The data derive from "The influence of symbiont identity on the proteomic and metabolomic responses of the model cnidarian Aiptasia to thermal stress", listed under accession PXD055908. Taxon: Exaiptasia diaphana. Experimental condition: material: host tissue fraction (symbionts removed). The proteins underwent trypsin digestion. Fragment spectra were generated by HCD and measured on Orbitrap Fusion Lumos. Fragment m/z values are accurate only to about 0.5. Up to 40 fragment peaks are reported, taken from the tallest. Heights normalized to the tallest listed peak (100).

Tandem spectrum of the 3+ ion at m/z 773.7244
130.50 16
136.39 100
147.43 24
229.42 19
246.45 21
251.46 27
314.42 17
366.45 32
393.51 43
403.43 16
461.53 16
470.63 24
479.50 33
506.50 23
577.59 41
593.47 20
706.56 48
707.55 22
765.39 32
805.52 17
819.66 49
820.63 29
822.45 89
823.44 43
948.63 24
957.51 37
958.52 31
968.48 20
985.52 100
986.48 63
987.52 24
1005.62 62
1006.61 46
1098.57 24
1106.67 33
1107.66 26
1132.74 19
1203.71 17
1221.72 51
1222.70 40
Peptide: LHDINGDGYLDTGELEALFVK - 0.99
Formula: C104H159N25O35; Calculated monoisotopic mass: 2318.1430 Da; Precursor mass error: +3.6 ppm; Explained intensity: 86%; Protein: EF-hand domain-containing protein (A0A913XQG4); Residues: 236-256; Protein's organism: Exaiptasia diaphana; Residues whose order the peaks leave open: L1-H2, G6-D7
Peaks accounted for:
* 136.39 = imm Y
* 147.43 = y1
* 229.42 = y2-NH3
* 246.45 = y2
* 251.46 = b2
* 366.45 = b3
* 393.51 = y3
* 461.53 = b4-H2O
* 479.50 = b4
* 506.50 = y4
* 577.59 = y5
* 593.47 = b5
* 706.56 = y6
* 707.55 = y6 13C
* 765.39 = b7
* 805.52 = b8-NH3
* 819.66 = y7
* 820.63 = y7 13C
* 822.45 = b8
* 823.44 = b8 13C
* 948.63 = y8
* 985.52 = b9
* 986.48 = b9 13C
* 1005.62 = y9
* 1006.61 = y9 13C
* 1098.57 = b10
* 1106.67 = y10
* 1107.66 = y10 13C
* 1203.71 = y11-H2O
* 1221.72 = y11
* 1222.70 = y11 13C